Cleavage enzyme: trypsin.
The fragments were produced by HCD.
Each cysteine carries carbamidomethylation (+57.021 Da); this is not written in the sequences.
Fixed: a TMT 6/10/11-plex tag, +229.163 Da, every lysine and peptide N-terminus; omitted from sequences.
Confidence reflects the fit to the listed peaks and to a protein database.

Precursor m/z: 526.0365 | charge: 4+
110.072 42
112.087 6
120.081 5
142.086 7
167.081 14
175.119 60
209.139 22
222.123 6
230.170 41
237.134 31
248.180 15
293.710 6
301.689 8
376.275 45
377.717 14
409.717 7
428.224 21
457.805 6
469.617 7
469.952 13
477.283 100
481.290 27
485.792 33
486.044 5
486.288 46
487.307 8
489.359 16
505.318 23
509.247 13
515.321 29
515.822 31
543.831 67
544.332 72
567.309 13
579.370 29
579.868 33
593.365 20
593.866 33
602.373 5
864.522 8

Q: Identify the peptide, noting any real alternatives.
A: VVKEDGVM[+15.9949]S[+79.9663]PEK
Conf.: 99%

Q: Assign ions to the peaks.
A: intact tag (230.170), y3^2 (301.689), y1 (376.275), y5-H3PO4^2 (409.717), b4^2 (457.805), y2-H2O (487.307), y2 (505.318), b5^2 (515.321), b5^2 M+1 (515.822), b6^2 (543.831), b6^2 M+1 (544.332), b7^2 (593.365), y3 (602.373)

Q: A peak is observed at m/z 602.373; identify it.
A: Identity of m/z 602.373: y3 - the last 3 residues (PEK), charge 1+.

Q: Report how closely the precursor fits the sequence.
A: Taking 526.0359 as the calculated m/z, the error equals +1.1 ppm.

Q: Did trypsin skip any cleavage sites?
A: 1, C-terminal to K3.

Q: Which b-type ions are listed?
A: b4, b5, b6 and b7.